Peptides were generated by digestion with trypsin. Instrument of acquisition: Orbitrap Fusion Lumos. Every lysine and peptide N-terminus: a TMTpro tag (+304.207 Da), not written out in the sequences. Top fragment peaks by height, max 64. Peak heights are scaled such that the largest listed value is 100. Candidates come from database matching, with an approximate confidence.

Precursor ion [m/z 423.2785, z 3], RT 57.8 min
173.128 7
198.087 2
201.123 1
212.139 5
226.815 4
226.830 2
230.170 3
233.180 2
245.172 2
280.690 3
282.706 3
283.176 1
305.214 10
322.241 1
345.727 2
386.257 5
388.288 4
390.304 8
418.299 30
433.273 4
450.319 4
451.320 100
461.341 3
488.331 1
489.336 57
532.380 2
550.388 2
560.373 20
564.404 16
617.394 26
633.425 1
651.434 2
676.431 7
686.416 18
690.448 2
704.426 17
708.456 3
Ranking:
#1 LAAGSLK | 99%
Chemical formula: C45[13C]14H104N10[15N]4O15 | Calculated monoisotopic mass: 1266.8157 Da | Mass error: -1.6 ppm | Bonds covered: 6 of 6 | Neutral mass: 1266.814 Da
Assigned peaks:
  173.128 internal-SL-CO
  201.123 internal-SL
  282.706 y2^2
  305.214 intact tag
  345.727 y4-H2O^2
  390.304 a1
  418.299 b1
  451.320 y1
  461.341 a2
  489.336 b2
  532.380 a3
  560.373 b3
  564.404 y2
  617.394 b4
  633.425 y3-H2O
  651.434 y3
  676.431 a5
  686.416 b5-H2O
  690.448 y4-H2O
  704.426 b5
  708.456 y4